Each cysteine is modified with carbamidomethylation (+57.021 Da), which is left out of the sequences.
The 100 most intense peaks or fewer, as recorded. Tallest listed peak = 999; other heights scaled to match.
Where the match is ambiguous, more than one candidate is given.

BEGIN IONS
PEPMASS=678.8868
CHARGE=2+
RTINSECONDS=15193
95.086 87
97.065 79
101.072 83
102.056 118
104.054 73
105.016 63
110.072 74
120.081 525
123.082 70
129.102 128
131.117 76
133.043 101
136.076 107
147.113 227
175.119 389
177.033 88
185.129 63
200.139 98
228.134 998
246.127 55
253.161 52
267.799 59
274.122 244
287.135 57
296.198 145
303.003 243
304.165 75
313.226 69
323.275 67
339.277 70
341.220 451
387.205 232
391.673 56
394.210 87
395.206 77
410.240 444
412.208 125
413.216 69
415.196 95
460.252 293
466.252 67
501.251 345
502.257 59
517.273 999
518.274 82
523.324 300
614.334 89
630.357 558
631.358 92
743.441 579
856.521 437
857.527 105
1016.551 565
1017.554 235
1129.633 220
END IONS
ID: [Carbamyl]-AILCLLLGGVER [0.99]
Mods: carbamylation on the N-terminus | Chemical formula: C59H105N17O17S | Explained intensity: 67% | Species: Homo sapiens | Residues the ladder does not order: A1-I2, G9-V10
Fragment ions: imm E at 102.056; imm C(cam) at 133.043; y1 at 175.119; a2 at 200.139; b2 at 228.134; LC-CO internal at 246.127; LC internal at 274.122; y2-NH3 at 287.135; y2 at 304.165; a3 at 313.226; b3 at 341.220; ILC internal at 387.205; y4 at 460.252; b4 at 501.251; b4 M+1 at 502.257; y5 at 517.273; y5 M+1 at 518.274; b5 at 614.334; y6 at 630.357; y6 M+1 at 631.358; y7 at 743.441; y8 at 856.521; y8 M+1 at 857.527; y9 at 1016.551; y9 M+1 at 1017.554; y10 at 1129.633

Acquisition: Sample source (organism): Homo sapiens. The sample: material: cell line; strain: OVKATE. Digestion was done with trypsin. Spectra were acquired by HCD fragmentation.